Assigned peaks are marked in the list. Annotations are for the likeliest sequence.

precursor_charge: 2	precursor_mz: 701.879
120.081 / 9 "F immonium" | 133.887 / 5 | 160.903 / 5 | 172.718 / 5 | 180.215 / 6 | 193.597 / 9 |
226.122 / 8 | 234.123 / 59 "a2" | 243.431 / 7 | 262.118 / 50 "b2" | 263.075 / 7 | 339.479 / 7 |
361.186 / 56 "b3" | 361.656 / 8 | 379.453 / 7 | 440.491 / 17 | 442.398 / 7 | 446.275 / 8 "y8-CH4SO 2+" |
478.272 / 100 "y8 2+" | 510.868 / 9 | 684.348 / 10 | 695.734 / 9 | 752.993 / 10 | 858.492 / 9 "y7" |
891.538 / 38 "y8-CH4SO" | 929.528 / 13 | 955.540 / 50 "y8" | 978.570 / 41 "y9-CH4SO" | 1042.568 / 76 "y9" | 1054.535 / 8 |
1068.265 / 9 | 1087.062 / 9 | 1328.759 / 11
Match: NFVSPPNM[+15.9949]IVIR
Reliability: 0.90
PTMs: oxidation on M8
Order taken from the database: N1-F2, P6-R12

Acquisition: Origin (species): Arabidopsis thaliana. The sample: strain: Col-0; extract: anti-YFP co-immunoprecipitate. The protease here was trypsin. The spectra were recorded on Q Exactive. Fragments with a clear isotope pattern were recalculated as singly charged ions.